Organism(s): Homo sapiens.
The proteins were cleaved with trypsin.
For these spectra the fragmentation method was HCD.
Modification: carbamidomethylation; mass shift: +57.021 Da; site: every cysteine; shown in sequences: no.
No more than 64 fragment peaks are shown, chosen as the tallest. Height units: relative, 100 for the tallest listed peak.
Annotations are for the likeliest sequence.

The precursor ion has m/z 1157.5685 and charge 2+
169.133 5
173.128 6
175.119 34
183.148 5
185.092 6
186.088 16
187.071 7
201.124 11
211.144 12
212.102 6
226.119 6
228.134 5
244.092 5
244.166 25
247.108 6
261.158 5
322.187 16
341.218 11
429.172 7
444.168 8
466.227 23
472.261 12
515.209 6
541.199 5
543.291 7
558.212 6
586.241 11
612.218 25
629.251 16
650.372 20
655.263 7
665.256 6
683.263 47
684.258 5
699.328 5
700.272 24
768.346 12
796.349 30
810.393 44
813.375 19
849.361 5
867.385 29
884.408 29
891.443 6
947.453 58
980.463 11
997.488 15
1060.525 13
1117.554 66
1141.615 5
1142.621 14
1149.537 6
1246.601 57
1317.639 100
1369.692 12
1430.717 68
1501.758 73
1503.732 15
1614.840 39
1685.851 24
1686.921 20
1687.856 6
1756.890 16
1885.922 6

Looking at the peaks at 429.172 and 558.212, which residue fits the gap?
The separation is 129.040, consistent with glutamate (E) at residue mass 129.043.

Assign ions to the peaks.
175.119 (y1) | 322.187 (y2) | 650.372 (y6) | 810.393 (y7) | 947.453 (y8) | 1060.525 (y9) | 1117.554 (y10) | 1246.601 (y11) | 1317.639 (y12) | 1430.717 (y13) | 1501.758 (y14) | 1614.840 (y15) | 1685.851 (y16) | 1756.890 (y17) | 1885.922 (y18) | 186.088 (b2) | 429.172 (b5) | 558.212 (b6) | 629.251 (b7) | 813.375 (b9) | 884.408 (b10) | 997.488 (b11) | 612.218 (b7-NH3) | 683.263 (b8-NH3) | 796.349 (b9-NH3) | 867.385 (b10-NH3) | 980.463 (b11-NH3) | 187.071 (internal GE) | 244.092 (internal GGE) | 261.158 (internal LF)

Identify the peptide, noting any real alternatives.
NAGGEEAALALAEGLHCGSALFR, probability 0.99